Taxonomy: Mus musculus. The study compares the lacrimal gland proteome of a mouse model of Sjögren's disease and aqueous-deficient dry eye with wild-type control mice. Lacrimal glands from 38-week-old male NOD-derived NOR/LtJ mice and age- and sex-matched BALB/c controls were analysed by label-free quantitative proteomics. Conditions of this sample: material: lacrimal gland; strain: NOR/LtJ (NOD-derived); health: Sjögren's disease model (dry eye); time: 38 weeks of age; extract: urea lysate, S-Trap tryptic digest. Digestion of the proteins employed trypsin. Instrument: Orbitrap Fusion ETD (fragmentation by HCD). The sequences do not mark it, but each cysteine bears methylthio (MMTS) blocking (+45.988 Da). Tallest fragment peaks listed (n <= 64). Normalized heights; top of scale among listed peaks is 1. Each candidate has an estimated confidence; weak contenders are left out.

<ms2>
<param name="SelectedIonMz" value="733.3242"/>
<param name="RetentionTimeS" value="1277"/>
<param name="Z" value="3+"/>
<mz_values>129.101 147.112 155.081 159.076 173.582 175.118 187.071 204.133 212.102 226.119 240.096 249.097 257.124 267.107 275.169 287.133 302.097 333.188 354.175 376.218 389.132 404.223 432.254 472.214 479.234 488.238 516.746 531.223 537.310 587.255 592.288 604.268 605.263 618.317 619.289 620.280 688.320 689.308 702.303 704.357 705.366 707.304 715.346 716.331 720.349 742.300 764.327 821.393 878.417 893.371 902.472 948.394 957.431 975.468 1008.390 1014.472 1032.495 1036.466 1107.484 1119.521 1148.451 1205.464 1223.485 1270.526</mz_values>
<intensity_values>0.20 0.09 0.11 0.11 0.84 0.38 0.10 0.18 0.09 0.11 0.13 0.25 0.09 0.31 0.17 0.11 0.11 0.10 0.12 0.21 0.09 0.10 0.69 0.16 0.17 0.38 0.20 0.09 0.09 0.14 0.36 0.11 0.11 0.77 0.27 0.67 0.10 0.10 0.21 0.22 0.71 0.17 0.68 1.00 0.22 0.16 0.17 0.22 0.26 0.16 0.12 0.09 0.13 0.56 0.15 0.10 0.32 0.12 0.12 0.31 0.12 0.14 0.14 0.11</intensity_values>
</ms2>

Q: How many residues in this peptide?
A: A total of 24 residues.

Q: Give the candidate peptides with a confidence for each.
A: EHPAGGASGEDASGPGTQSETAGK, 0.99

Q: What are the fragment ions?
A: 129.101 y1-H2O | 147.112 y1 | 155.081 int. GP | 159.076 int. AS | 187.071 int. GE | 204.133 y2 | 212.102 int. GPG | 226.119 int. PAG | 249.097 b2-H2O | 257.124 int. AGGA | 267.107 b2 | 275.169 y3 | 287.133 int. GTQ | 302.097 int. GED | 354.175 int. PAGGA | 376.218 y4 | 479.234 y10-H2O^2+ | 488.238 y10^2+ | 516.746 y11^2+ | 531.223 b6-H2O | 592.288 y6 | 620.280 b7 | 707.304 b8 | 720.349 y7 | 764.327 b9 | 821.393 y8 | 878.417 y9 | 893.371 b10 | 957.431 y22-H2O^2+ | 975.468 y10 | 1008.390 b11 | 1014.472 y11-H2O | 1032.495 y11 | 1119.521 y12 | 1148.451 b13-H2O | 1205.464 b14-H2O | 1223.485 b14

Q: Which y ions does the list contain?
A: y1, y2, y3, y4, y6, y7, y8, y9, y10, y11 and y12.

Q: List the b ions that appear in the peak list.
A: b2, b7, b8, b9, b10, b11 and b14.

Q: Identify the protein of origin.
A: Nuclear mitotic apparatus protein 1 (Numa1, E9Q7G0), residues 1087 to 1110.

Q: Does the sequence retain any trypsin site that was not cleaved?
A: No missed cleavages.